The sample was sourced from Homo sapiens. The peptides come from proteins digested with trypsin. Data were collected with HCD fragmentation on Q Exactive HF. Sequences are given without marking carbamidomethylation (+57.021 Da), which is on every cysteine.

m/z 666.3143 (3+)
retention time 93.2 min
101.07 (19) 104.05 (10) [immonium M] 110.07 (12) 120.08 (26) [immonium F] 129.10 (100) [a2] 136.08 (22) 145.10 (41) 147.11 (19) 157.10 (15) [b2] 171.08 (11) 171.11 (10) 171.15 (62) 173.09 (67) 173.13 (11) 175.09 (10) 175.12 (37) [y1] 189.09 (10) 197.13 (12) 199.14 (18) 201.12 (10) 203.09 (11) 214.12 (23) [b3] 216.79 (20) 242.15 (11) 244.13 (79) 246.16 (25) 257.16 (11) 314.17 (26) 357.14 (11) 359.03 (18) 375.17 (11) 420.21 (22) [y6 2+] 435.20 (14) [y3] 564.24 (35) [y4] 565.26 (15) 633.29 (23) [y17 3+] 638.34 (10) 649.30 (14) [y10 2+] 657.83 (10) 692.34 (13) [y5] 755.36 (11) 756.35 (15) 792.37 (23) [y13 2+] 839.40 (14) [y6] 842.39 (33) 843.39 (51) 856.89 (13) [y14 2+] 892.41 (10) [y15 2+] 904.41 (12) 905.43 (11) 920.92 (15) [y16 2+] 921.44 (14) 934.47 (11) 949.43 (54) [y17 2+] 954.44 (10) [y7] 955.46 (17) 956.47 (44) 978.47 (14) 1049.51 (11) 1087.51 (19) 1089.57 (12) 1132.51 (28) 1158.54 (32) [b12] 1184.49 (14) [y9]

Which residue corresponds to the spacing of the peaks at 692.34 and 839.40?
A difference of 147.06 is observed; it matches phenylalanine (F), residue mass 147.07.

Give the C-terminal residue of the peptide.
Arginine, i.e. R.

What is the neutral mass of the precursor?
Subtract 1.00728 from the m/z and multiply the result by 3: 1995.921 Da.

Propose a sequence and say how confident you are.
{"VGGAEGTKLDDDFKEMER": "99%"}